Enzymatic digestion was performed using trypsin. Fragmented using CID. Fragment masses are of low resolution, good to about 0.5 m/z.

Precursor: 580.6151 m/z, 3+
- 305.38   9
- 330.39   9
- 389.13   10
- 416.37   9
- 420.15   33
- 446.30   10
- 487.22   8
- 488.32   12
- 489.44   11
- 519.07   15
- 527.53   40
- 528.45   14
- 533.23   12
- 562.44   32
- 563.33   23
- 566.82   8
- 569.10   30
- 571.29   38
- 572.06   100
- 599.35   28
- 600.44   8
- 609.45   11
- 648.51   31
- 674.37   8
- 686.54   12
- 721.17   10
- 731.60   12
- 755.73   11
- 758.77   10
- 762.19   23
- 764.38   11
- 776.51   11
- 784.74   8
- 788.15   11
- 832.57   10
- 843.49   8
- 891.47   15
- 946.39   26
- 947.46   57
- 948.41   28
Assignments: 305.38 = y3; 420.15 = y4; 533.23 = y5; 648.51 = y6; 776.51 = y7; 891.47 = y8; 446.30 = y8^2+; 527.53 = y9^2+; 571.29 = y10^2+; 764.38 = y14^2+; 599.35 = b6; 686.54 = b7; 762.19 = b14^2+; 562.44 = y10-H2O^2+; 416.37 = b8-H2O^2+; 600.44 = b6 M+1
What it could be:
1. VLADSISYDQDLDSAK - 99%
PTMs: none | Backbone bonds with an ion: 10 of 15 | Species: Butyrivibrio fibrisolvens | Measured neutral mass: 1738.823 Da | Residues the ladder does not order: V1-L2, A3-I6, A15-K16